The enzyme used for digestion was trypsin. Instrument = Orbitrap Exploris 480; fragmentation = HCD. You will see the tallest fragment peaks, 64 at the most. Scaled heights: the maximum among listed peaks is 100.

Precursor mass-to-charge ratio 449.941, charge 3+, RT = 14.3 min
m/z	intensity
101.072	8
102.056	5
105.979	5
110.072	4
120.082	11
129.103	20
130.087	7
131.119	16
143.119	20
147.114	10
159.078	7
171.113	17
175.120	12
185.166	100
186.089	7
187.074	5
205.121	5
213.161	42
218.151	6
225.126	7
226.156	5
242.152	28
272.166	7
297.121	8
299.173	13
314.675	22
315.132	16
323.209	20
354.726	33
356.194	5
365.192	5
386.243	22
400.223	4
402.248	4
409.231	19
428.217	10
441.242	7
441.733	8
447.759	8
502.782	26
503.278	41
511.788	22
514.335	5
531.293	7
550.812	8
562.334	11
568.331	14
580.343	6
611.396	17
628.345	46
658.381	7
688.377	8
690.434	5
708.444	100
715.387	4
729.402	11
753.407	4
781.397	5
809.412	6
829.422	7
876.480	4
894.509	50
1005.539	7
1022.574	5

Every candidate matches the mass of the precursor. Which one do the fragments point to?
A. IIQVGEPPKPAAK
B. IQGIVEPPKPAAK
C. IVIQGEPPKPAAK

Candidate C.

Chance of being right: 99%
Annotation:
* 708.44 = y(7)+
* 185.17 = a(2)+
* 894.51 = y(9)+
* 213.16 = b(2)+
* 503.28 = y(10)-NH3++
* 354.73 = y(7)++
* 242.15 = internal IQ
* 502.78 = y(10)-H2O++
* 511.79 = y(10)++
* 386.24 = y(4)+
* 129.10 = y(1)-H2O+
* 323.21 = internal PPK
* 611.40 = y(6)+
* 315.13 = internal QGE
* 568.33 = y(11)++
* 299.17 = internal IQG
* 562.33 = internal PPKPAA
* 428.22 = internal IQGE
* 147.11 = y(1)+
* 297.12 = internal QGE-H2O
* 101.07 = Imm-Q
* 447.76 = y(9)++
* 1005.54 = y(10)-NH3+
* 186.09 = internal QG
* 130.09 = y(1)-NH3+
* 159.08 = internal GE-CO
* 218.15 = y(2)+
* 1022.57 = y(10)+
* 226.16 = internal PK
* 514.34 = y(5)+
* 187.07 = internal GE
* 102.06 = Imm-E